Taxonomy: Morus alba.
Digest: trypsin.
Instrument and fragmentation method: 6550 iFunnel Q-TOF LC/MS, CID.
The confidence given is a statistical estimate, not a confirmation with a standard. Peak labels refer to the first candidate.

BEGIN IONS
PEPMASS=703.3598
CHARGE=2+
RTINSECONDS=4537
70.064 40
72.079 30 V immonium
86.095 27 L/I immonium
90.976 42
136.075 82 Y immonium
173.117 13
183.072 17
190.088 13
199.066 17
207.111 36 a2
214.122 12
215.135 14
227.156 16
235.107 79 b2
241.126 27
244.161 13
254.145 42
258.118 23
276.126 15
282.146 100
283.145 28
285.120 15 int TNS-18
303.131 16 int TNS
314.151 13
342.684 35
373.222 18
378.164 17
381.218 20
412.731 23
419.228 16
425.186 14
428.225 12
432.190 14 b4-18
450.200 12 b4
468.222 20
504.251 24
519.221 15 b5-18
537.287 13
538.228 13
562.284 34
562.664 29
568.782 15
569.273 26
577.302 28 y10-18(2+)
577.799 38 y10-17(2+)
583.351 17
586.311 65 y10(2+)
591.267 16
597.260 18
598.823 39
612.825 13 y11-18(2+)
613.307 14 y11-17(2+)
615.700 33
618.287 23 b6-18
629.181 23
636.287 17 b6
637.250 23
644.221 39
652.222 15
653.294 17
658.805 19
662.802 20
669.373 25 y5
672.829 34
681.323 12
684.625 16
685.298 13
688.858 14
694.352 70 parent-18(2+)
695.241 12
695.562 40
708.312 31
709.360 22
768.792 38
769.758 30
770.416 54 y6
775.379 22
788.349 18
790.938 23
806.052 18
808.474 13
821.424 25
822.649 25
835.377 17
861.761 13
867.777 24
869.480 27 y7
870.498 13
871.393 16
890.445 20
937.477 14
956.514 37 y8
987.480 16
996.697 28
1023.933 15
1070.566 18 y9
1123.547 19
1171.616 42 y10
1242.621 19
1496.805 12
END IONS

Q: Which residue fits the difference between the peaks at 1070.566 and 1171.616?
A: Taking the difference yields 101.050, in agreement with threonine (T), residue mass 101.048.

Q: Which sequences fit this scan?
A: YATNSVTSFLFR (prob. 99%)

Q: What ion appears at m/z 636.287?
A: The ion observed at m/z 636.287 is b6. It represents the first 6 residues (YATNSV), charge 1+.

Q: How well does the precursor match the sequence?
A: Referenced to the computed m/z of 703.3592, the error is +0.9 ppm.

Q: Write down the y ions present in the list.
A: y5, y6, y7, y8, y9 and y10.